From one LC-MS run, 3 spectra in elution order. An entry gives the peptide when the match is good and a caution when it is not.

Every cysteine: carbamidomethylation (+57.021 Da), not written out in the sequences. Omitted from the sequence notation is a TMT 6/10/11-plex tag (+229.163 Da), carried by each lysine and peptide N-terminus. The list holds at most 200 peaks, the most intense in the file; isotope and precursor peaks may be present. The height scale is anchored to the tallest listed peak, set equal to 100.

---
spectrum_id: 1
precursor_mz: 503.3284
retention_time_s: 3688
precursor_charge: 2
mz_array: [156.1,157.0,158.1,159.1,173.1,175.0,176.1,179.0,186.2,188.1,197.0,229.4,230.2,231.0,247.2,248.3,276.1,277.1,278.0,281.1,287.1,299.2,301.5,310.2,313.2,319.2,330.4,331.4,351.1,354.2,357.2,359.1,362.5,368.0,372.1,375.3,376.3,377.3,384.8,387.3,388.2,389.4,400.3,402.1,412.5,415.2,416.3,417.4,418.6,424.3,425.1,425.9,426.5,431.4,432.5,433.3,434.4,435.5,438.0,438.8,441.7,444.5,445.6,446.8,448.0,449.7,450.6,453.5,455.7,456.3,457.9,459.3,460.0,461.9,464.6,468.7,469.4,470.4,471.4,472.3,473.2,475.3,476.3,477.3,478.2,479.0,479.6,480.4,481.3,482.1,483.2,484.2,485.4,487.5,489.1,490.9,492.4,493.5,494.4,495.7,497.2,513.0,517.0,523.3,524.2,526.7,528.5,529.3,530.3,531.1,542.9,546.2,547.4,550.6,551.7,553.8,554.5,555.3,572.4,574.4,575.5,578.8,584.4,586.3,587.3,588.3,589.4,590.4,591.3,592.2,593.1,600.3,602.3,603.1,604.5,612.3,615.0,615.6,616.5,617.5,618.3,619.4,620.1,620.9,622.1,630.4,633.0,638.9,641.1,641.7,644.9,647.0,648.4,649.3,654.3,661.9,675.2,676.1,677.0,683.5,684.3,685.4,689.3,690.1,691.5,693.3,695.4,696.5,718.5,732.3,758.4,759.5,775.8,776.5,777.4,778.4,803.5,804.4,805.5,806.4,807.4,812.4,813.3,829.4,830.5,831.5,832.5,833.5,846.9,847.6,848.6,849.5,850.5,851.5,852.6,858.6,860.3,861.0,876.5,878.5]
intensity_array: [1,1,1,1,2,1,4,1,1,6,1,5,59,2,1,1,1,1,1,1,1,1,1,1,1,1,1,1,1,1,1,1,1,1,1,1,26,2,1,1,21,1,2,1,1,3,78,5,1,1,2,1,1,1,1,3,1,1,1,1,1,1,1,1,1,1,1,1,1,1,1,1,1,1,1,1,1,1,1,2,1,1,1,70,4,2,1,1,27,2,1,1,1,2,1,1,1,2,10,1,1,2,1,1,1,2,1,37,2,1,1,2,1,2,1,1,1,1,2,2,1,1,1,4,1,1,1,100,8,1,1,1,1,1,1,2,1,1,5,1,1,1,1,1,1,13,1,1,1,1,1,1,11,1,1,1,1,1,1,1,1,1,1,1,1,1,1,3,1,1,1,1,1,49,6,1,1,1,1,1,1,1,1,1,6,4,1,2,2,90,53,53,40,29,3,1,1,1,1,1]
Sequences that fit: unidentified

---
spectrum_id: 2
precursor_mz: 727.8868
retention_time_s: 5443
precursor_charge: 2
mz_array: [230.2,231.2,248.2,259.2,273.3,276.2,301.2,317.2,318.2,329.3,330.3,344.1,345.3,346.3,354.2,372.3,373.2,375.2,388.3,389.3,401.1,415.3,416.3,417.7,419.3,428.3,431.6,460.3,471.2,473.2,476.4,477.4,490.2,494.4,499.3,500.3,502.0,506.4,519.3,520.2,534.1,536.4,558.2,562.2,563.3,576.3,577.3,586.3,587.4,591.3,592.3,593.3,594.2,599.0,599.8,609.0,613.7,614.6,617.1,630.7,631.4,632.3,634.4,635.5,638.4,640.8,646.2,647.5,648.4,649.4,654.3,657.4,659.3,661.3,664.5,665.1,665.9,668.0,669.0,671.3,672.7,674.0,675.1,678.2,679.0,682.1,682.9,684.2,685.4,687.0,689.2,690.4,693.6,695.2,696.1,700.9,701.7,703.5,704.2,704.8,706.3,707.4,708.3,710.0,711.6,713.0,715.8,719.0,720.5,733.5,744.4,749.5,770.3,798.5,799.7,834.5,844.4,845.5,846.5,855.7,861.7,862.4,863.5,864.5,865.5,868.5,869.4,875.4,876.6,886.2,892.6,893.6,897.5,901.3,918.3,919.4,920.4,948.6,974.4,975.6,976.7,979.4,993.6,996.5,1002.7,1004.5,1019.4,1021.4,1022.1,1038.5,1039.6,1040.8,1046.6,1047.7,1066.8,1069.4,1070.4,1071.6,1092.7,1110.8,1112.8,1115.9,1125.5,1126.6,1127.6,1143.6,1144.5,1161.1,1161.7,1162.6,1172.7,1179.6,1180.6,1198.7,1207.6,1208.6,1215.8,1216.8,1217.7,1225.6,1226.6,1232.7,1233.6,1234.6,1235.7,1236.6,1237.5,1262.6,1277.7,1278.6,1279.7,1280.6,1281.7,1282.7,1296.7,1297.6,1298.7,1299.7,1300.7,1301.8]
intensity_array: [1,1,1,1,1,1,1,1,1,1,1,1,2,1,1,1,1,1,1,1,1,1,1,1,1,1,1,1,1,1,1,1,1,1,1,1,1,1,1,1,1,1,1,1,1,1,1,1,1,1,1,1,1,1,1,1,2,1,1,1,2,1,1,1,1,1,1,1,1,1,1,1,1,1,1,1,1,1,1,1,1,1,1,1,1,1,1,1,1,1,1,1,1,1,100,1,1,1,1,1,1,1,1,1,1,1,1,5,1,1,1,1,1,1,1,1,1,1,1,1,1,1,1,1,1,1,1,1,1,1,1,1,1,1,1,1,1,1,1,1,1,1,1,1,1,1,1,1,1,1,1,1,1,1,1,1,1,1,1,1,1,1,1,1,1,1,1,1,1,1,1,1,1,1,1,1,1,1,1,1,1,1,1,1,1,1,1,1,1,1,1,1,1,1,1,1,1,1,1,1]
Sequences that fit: unassigned

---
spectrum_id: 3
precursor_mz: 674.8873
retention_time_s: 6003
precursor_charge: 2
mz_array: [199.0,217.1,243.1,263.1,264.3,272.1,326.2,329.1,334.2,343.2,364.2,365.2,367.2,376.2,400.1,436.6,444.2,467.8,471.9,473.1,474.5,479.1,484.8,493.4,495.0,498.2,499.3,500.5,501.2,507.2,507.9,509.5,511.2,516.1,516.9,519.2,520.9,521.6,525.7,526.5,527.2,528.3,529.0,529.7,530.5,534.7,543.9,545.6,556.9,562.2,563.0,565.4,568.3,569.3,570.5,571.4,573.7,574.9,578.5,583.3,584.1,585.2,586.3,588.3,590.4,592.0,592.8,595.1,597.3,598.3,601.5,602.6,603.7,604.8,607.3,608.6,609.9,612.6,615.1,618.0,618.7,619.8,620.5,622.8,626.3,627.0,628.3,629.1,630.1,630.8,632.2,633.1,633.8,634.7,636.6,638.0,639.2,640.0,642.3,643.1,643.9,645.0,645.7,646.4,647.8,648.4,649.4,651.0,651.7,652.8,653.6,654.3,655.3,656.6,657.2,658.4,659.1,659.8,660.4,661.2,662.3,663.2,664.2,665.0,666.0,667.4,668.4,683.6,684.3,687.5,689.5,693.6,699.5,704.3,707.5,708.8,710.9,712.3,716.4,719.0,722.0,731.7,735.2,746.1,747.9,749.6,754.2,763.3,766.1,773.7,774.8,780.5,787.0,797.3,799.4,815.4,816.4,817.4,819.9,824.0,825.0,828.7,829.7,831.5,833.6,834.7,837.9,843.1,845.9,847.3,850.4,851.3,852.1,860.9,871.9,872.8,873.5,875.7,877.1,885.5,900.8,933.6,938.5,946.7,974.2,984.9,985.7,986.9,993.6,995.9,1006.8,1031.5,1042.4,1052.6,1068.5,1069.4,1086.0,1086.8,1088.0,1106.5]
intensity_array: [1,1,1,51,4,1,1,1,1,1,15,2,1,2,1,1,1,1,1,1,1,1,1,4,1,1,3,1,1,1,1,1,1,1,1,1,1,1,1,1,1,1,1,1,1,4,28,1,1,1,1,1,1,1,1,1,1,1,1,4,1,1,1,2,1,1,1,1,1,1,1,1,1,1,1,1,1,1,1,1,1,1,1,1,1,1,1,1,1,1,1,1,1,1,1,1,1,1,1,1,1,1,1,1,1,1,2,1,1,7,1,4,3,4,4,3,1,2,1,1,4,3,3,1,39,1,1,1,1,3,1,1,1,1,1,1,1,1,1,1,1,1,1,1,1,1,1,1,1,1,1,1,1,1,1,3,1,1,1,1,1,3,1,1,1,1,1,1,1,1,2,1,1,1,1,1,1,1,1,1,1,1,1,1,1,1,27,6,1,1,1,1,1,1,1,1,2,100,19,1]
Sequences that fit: unassigned

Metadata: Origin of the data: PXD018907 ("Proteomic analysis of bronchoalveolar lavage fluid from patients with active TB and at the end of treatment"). The sample derives from Homo sapiens. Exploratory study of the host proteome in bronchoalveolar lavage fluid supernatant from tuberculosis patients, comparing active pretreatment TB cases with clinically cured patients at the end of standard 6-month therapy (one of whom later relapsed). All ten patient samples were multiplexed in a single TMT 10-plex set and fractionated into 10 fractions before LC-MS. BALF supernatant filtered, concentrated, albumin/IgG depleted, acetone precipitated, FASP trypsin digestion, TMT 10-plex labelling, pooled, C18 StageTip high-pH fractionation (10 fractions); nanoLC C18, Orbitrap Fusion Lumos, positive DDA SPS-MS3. Recorded for this sample: material: bronchoalveolar lavage fluid supernatant; mixed groups: active TB pretreatment and end of treatment in one TMT set; extract: albumin and IgG depleted, C18 StageTip fractionated peptides; fraction: fraction 7. Cleaved with trypsin. Fragmentation by CID; spectra measured on Orbitrap Fusion Lumos. The fragment scans are low resolution (about ±0.5 m/z).